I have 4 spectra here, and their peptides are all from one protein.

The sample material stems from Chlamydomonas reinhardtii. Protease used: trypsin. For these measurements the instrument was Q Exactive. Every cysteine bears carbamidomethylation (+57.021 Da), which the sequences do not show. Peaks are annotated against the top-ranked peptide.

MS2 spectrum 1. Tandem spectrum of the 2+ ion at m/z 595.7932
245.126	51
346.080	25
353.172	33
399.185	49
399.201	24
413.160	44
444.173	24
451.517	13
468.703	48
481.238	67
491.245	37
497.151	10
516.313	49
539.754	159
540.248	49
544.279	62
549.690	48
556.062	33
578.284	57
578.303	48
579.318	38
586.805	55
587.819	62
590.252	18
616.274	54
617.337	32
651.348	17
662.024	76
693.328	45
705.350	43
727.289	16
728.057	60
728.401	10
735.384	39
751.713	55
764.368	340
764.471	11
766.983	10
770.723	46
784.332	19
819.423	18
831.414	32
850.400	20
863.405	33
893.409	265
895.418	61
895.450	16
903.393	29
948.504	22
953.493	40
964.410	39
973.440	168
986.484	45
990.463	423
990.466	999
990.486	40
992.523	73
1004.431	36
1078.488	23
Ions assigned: {"y4": 578.303, "y5": 693.328, "y6": 764.368, "y7": 893.409, "y8": 990.463, "y8-17": 973.440, "internal-EADQ": 444.173}
Peptide: LSPEADQFQR (99%)

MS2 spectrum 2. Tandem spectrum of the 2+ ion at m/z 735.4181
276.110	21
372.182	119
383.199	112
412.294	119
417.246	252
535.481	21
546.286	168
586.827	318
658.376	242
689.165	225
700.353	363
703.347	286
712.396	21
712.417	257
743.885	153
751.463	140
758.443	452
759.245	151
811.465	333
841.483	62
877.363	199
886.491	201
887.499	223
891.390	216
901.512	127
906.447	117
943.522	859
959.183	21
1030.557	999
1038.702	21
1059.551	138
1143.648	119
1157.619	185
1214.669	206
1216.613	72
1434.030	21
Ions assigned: {"y3": 417.246, "y4": 546.286, "y6": 758.443, "y7": 886.491, "y8": 943.522, "y9": 1030.557, "y10": 1143.648, "y11": 1214.669, "b8": 712.396, "b9": 811.465, "y7 iso1": 887.499}
Peptide: GVVAISGQVLEELR (99%)

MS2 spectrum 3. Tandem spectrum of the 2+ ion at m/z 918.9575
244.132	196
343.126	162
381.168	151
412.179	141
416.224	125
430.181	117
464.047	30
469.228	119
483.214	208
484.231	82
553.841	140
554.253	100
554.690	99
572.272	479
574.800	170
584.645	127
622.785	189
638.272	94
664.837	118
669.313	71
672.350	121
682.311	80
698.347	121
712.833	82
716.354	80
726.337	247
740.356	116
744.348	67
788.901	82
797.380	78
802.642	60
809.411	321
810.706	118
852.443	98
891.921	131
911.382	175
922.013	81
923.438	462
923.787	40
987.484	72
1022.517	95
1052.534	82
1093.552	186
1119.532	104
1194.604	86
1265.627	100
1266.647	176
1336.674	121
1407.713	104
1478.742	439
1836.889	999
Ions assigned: {"y4": 416.224, "y7": 672.350, "y8": 809.411, "y10": 923.438, "y11": 1022.517, "y12": 1093.552, "y13": 1194.604, "y14": 1265.627, "y15": 1336.674, "y16": 1407.713, "y17": 1478.742, "y18^2+": 797.380, "b3": 244.132, "b7": 572.272, "b9": 744.348, "b5-18": 412.179, "b6-18": 483.214, "b7-18": 554.253, "b9-18": 726.337, "a9": 716.354, "precursor": 1836.889}
Peptide: ATADAAAATAVGGHGQAGPSR (99%)

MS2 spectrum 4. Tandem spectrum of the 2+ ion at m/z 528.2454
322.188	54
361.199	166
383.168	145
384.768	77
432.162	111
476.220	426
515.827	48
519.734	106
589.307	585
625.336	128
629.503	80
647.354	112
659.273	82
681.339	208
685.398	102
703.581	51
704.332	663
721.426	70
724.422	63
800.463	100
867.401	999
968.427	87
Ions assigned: {"y2": 361.199, "y3": 476.220, "y4": 589.307, "y5": 704.332, "y6": 867.401, "precursor-17^2+": 519.734}
Peptide: STYDIDWR (99%)

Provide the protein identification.
Pentacotripeptide-repeat region of PRORP domain-containing protein (CHLRE_09g412150v5, A0A2K3DFQ8).

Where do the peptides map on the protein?
LSPEADQFQR (156-165), ATADAAAATAVGGHGQAGPSR (211-231), STYDIDWR (232-239), GVVAISGQVLEELR (889-902).

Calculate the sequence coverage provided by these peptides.
They cover 5% of the protein, 53 of its 964 residues.